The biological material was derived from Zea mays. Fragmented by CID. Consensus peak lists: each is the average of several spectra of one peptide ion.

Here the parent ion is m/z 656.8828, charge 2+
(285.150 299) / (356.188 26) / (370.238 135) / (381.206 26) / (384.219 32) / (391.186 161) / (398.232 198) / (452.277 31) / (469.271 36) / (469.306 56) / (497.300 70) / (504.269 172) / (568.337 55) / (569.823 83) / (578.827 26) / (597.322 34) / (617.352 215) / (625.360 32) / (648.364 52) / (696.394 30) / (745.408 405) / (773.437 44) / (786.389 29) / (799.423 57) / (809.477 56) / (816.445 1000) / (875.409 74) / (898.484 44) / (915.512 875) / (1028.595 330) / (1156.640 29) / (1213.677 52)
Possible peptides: {"VGQIVAQLLSER": "very high, 99%"}
Explained intensity: 93%
Bond coverage: 9 of 11
Residues whose order the peaks leave open: S10-R12
Marked peaks: 391.19 -> y3 +SER, 504.27 -> y4 +L, 617.35 -> y5 +L, 745.41 -> y6 +Q, 816.45 -> y7 +A, 915.51 -> y8 +V, 1028.60 -> y9 +I, 1156.64 -> y10 +Q, 578.83 -> y10 2+, 1213.68 -> y11 +G, 285.15 -> b3 +VGQ, 398.23 -> b4 +I, 497.30 -> b5 +V, 568.34 -> b6 +A, 696.39 -> b7 +Q, 809.48 -> b8 +L, 799.42 -> y7-NH3, 898.48 -> y8-NH3, 569.82 -> y10-H2O 2+, 381.21 -> b4-NH3, 370.24 -> a4, 469.31 -> a5, 648.36 -> precursor-NH3 2+